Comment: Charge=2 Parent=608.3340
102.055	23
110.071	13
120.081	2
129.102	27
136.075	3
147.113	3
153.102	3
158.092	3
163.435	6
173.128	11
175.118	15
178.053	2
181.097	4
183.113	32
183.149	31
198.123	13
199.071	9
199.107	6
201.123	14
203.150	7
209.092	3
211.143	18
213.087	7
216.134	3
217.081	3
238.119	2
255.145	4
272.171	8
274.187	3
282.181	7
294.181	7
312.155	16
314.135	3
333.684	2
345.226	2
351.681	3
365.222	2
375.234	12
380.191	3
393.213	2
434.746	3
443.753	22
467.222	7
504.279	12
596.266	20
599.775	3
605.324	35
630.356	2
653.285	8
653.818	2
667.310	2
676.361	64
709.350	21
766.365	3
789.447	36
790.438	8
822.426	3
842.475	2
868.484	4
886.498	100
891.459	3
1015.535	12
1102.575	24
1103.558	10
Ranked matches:
#1 ISEPLATETVR [99%]
Modifications: none; Formula: C52H90N14O19; Calculated mass: 1214.6507 Da; Bond coverage: 10 of 10; Observed mass: 1214.653 Da
Assigned peaks:
175.118 y1
274.187 y2
375.234 y3
504.279 y4
605.324 y5
676.361 y6
789.447 y7
886.498 y8
443.753 y8++
1015.535 y9
1102.575 y10
201.123 b2
158.092 y1-NH3
868.484 y8-H2O
434.746 y8-H2O++
183.113 b2-H2O
312.155 b3-H2O
173.128 a2
183.149 internal PL-CO
199.071 internal SE-H2O
211.143 internal PL
217.081 internal SE
282.181 internal PLA
314.135 internal SEP
102.055 Imm-E

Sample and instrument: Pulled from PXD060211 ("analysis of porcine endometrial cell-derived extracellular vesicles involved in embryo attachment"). The material is from Sus scrofa domesticus. Sample details: strain: primary endometrial cells; material: extracellular vesicles from cell culture medium; medium: DMEM without fetal bovine serum. Protease for the digest: trypsin. Data were collected on Q Exactive.